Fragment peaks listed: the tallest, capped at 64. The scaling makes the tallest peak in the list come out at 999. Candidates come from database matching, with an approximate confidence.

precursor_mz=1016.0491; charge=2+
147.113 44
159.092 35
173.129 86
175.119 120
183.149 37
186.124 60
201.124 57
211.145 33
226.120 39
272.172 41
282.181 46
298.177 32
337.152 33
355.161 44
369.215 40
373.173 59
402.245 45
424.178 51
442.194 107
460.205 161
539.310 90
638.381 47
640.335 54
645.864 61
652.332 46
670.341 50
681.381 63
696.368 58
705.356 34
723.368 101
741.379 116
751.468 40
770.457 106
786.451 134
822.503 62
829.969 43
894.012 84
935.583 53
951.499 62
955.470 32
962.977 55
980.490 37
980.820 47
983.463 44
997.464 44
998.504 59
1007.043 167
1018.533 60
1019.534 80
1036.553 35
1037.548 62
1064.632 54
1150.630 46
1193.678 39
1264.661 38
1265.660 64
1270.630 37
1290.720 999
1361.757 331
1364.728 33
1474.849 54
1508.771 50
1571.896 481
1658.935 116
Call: EDKSPIAPEELALVHNLR (0.99)
Modified residues: none
Theoretical neutral mass: 2030.0797 Da
Intensity explained: 71%
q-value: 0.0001
Organism: Homo sapiens
Peak identities:
y1+ 175.119
internal PI-CO 183.149
internal PI 211.145
internal PIA 282.181
internal SPI 298.177
b3-H2O+ 355.161
internal SPIA 369.215
b3+ 373.173
y3+ 402.245
b4-H2O+ 442.194
b4+ 460.205
y4+ 539.310
y5+ 638.381
y11++ 645.864
b6-H2O+ 652.332
b6+ 670.341
y12++ 681.381
b7-H2O+ 723.368
b7+ 741.379
y6+ 751.468
y14++ 786.451
y7+ 822.503
y15++ 829.969
y16++ 894.012
y8+ 935.583
precursor-H2O++ 1007.043
y9+ 1064.632
y10+ 1193.678
y11+ 1290.720
y12+ 1361.757
y13+ 1474.849
y14+ 1571.896
y15+ 1658.935

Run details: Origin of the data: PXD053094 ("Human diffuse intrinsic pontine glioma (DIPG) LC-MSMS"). The sample was taken from Homo sapiens. Conditions of this sample: material: anti-Flag immunoprecipitate from whole-cell lysate; extract: Flag affinity pull-down, SDS-PAGE gel bands. The digesting enzyme was trypsin. The instrument in this experiment was Q Exactive HF; ions were fragmented by HCD.